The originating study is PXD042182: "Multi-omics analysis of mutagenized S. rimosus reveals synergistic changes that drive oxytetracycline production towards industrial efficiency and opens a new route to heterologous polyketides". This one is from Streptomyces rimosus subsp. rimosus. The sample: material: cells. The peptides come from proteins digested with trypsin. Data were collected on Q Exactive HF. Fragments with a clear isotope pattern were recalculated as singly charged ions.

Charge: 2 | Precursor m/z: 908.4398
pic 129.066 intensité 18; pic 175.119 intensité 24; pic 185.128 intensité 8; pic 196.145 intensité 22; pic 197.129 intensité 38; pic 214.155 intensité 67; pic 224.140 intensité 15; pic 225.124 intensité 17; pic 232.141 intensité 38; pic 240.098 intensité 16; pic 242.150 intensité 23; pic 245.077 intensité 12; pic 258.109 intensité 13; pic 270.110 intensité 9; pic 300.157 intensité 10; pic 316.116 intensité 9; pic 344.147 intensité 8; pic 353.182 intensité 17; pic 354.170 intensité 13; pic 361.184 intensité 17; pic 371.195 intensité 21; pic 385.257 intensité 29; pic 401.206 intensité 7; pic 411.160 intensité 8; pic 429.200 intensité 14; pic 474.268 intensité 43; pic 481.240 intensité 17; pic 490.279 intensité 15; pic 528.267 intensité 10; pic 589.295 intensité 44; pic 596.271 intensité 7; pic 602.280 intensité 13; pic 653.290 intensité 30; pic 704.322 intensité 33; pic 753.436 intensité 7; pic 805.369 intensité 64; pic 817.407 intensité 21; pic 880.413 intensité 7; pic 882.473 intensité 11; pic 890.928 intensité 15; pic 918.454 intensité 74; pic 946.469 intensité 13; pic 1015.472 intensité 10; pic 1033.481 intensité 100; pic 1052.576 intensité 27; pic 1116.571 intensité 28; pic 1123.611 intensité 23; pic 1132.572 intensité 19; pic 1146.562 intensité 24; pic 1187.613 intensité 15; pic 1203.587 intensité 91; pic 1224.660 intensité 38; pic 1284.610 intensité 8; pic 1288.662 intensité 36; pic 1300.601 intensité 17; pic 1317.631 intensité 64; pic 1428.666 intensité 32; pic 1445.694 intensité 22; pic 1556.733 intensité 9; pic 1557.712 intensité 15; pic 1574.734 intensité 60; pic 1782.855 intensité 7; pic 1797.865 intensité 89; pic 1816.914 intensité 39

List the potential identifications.
QIEQNGLDLTDDLEGR (very strong, 99%)

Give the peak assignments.
y1 (175.119), y2 (232.141), y3 (361.184), y4 (474.268), y5 (589.295), y6 (704.322), y7 (805.369), y8 (918.454), y9 (1033.481), y10 (1146.562), y11 (1203.587), y12 (1317.631), y13 (1445.694), y14 (1574.734), b2 (242.150), b3 (371.195), y9-H2O (1015.472), y12-NH3 (1300.601), y13-NH3 (1428.666), y14-H2O (1556.733), y14-NH3 (1557.712), b2-H2O (224.140), b2-NH3 (225.124), b3-H2O (353.182), b3-NH3 (354.170), b4-H2O (481.240), b5-NH3 (596.271), b6-NH3 (653.290), b8-H2O (880.413), a2 (214.155), internal-EQ-H2O (240.098), internal-EQ (258.109), internal-LEG (300.157), internal-DDL (344.147)

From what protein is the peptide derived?
Fluoroacetate dehalogenase (SRIMR7_11820, A0ABY3YZV1), residues 199 to 214.

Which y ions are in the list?
y1, y2, y3, y4, y5, y6, y7, y8, y9, y10, y11, y12, y13 and y14.

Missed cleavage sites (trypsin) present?
The peptide contains none.

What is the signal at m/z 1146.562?
m/z 1146.562 represents y10, namely the last 10 residues (LDLTDDLEGR), charge 1+.